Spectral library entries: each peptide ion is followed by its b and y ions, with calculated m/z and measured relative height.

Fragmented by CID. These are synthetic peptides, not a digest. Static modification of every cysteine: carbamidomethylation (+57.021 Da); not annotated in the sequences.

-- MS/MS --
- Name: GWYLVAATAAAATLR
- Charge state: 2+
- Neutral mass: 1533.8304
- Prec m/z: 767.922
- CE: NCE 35
ProductMz, RelativeIntensity, annotation
244.11, 16, b2
288.20, 108, y2
337.20, 4, y7²⁺
389.25, 545, y3
407.17, 103, b3
423.25, 3, y9²⁺
460.29, 808, y4
508.30, 9, y11²⁺
520.26, 141, b4
531.32, 755, y5
602.36, 999, y6
619.32, 344, b5
646.37, 42, y13²⁺
673.40, 623, y7
690.36, 372, b6
739.41, 64, y14²⁺
761.40, 29, b7
774.45, 422, y8
845.48, 493, y9
862.45, 407, b8
916.52, 819, y10
933.48, 355, b9
1004.52, 646, b10
1015.59, 217, y11
1075.56, 733, b11
1128.67, 132, y12
1146.59, 545, b12
1247.64, 151, b13
1291.74, 25, y13
1360.73, 97, b14

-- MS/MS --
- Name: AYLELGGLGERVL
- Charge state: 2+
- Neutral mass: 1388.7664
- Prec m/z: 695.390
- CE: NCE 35
ProductMz, RelativeIntensity, annotation
231.17, 23, y2
235.11, 41, b2
348.19, 51, b3
372.22, 2, y7²⁺
387.27, 101, y3
457.28, 18, y9²⁺
477.23, 88, b4
516.31, 121, y4
521.80, 12, y10²⁺
573.34, 503, y5
578.34, 167, y11²⁺
580.31, 999, b11²⁺
590.32, 198, b5
629.84, 753, b12²⁺
647.34, 115, b6
686.42, 206, y6
704.36, 35, b7
743.44, 196, y7
800.46, 550, y8
817.45, 281, b8
874.47, 85, b9
913.55, 230, y9
1003.51, 66, b10
1042.59, 139, y10
1155.67, 46, y11
1159.61, 150, b11
1258.68, 16, b12
1318.74, 1, y12

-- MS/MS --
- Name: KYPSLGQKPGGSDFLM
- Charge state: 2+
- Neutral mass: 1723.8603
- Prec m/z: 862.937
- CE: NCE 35
ProductMz, RelativeIntensity, annotation
263.14, 13, y2
292.17, 77, b2
389.22, 5, b3
410.21, 21, y3
476.23, 13, y9²⁺
476.25, 13, b4
500.28, 5, b9²⁺
525.24, 15, y4
528.80, 9, b10²⁺
540.26, 9, y10²⁺
557.31, 11, b11²⁺
568.77, 24, y11²⁺
589.33, 79, b5
612.27, 42, y5
625.32, 17, y12²⁺
646.36, 52, b6
658.34, 233, b13²⁺
668.83, 22, y13²⁺
669.29, 12, y6
717.36, 999, y14²⁺
726.31, 17, y7
731.87, 146, b14²⁺
774.41, 344, b7
788.41, 448, b15²⁺
798.89, 745, y15²⁺
823.37, 541, y8
902.51, 359, b8
951.46, 128, y9
999.56, 54, b9
1056.58, 33, b10
1079.52, 23, y10
1113.61, 27, b11
1136.54, 325, y11
1200.64, 13, b12
1249.62, 81, y12
1315.66, 68, b13
1336.66, 42, y13
1433.71, 531, y14
1462.73, 5, b14
1575.82, 1, b15
1596.77, 33, y15

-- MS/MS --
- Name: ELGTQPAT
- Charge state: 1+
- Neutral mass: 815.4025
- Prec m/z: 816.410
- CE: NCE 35
ProductMz, RelativeIntensity, annotation
243.13, 12, b2
288.16, 234, y3
300.16, 17, b3
401.20, 23, b4
416.21, 99, y4
517.26, 15, y5
529.26, 999, b5
574.28, 80, y6
626.31, 37, b6
687.37, 11, y7
697.35, 456, b7